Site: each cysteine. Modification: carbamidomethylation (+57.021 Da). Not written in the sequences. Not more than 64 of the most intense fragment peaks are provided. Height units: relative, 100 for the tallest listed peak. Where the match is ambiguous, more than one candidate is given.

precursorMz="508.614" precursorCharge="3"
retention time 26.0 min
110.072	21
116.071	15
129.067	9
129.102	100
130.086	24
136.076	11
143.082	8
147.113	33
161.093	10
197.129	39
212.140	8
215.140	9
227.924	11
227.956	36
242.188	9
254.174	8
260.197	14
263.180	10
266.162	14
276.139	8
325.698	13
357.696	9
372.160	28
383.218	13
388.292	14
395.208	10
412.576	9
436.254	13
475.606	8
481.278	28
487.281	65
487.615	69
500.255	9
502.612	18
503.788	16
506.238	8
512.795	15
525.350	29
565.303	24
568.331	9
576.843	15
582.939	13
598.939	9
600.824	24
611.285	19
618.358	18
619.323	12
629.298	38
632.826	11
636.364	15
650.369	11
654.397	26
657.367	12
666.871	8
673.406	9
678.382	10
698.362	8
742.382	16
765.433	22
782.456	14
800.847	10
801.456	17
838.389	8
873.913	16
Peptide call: [-17.0265]-QIM[+15.9949]KEIQEHKIK
How sure: almost certain, 99%
Also possible: none
Mods: cyclisation to pyroglutamate on the N-terminus and oxidation on M3
Formula: C67H114N18O20S
Theoretical neutral mass: 1522.8177 Da
Bond coverage: 9 of 11
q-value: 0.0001
Residues whose order the peaks leave open: Q1-M3
Peak assignments:
mz,ion
110.07,immonium H
129.10,y1-H2O
130.09,y1-NH3
147.11,y1
197.13,a2
242.19,y2-H2O
260.20,y2
263.18,y4^2+
372.16,b3
383.22,y6-NH3^2+
388.29,y3
395.21,internal EHK
436.25,b4-CH4SO
487.28,precursor-CH4SO^3+
487.62,precursor-CH4SO^3+ iso1
500.26,b4
502.61,precursor-H2O^3+
503.79,y8-H2O^2+
512.80,y8^2+
525.35,y4
565.30,b5-CH4SO
568.33,y9-NH3^2+
576.84,y9^2+
611.29,b5-H2O
629.30,b5
632.83,b10^2+
654.40,y5
678.38,b6-CH4SO
742.38,b6
765.43,y6-NH3
782.46,y6

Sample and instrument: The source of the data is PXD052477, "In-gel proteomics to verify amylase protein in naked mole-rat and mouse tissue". The study's record names Mus musculus and Heterocephalus glaber. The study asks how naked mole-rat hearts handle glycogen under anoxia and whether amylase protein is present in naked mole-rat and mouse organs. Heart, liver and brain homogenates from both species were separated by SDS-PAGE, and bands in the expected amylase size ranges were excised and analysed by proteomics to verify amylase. The sample: extract: in-gel tryptic digest. For digestion, trypsin was used. Note that the data were acquired on Orbitrap Exploris 480 with HCD fragmentation.